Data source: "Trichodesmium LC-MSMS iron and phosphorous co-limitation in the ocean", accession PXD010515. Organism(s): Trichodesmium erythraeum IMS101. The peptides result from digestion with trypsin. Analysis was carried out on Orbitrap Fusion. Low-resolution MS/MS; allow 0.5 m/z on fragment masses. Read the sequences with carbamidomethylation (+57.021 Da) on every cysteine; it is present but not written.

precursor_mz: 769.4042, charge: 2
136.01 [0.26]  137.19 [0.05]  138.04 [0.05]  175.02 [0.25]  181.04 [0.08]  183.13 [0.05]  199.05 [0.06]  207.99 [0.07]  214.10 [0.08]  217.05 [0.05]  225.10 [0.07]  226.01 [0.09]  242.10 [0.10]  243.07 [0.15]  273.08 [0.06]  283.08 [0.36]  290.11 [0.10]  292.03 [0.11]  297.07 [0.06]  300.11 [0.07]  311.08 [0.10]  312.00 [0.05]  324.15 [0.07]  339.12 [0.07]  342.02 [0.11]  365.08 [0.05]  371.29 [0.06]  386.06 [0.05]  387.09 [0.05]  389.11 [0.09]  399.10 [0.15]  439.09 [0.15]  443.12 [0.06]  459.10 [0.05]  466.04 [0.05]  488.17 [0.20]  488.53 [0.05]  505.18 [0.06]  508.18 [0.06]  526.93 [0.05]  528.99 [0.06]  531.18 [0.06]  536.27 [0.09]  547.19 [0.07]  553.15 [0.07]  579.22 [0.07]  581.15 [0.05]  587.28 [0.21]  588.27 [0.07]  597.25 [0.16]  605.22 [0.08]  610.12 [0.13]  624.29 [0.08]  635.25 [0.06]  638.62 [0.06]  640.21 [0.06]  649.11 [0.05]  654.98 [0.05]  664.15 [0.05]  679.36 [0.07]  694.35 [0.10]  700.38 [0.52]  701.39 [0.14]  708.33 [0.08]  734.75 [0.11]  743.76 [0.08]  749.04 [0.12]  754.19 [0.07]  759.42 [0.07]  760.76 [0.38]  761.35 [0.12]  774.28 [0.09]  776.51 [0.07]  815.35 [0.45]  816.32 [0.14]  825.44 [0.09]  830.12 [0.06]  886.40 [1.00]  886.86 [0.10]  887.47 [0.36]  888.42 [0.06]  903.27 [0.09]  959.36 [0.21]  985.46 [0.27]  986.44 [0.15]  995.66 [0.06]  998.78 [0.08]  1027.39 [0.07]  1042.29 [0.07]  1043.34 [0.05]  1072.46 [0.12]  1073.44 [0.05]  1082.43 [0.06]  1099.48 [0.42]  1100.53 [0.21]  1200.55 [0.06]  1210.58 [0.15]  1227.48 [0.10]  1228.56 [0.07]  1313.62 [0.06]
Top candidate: FYQNVADLVVVDR
Reliability: 99%
Competing matches: none close
Elemental formula: C70H108N18O21 | Monoisotopic mass: 1536.7936 Da | Precursor error: +0.1 ppm | Bonds covered: 11 of 12 | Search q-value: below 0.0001 | Taxon: Trichodesmium erythraeum | Precursor neutral mass: 1536.794 Da | Residues the ladder does not order: F1-Y2
Explained peaks:
136.01  imm Y
175.02  y1
273.08  y2-NH3
283.08  a2
290.11  y2
311.08  b2
389.11  y3
439.09  b3
488.17  y4
553.15  b4
587.28  y5
588.27  y5 M+1
624.29  a5
635.25  b5-NH3
700.38  y6
701.39  y6 M+1
760.76  precursor-H2O 2+
815.35  y7
816.32  y7 M+1
886.40  y8
985.46  y9
986.44  y9 M+1
1082.43  y10-NH3
1099.48  y10
1100.53  y10 M+1
1210.58  y11-NH3
1227.48  y11
1228.56  y11 M+1